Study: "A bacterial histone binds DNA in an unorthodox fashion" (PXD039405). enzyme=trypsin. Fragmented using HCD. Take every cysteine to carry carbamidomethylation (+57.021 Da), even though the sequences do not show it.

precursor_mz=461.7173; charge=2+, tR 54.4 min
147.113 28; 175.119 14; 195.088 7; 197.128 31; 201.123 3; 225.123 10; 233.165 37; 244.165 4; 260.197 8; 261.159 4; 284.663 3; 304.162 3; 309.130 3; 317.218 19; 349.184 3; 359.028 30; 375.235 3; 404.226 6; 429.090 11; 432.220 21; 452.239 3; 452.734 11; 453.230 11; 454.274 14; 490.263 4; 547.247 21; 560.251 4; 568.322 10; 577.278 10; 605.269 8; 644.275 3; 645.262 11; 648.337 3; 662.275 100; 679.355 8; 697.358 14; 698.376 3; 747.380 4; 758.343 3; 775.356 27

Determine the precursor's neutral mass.
Subtract 1.00728 from the m/z and multiply the result by 2: 921.420 Da.

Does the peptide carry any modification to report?
No, nothing to report.

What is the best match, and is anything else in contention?
FLDDQER, probability 99%

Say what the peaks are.
175.119 = y1, 304.162 = y2, 432.220 = y3, 547.247 = y4, 662.275 = y5, 775.356 = y6, 261.159 = b2, 233.165 = a2

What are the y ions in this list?
y1, y2, y3, y4, y5 and y6.

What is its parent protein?
Nitrogen fixation protein NifA (AZI86_05865, A0A150WQ67, Bdellovibrio bacteriovorus), residues 151 to 157; number of other genes with the same peptide: 3.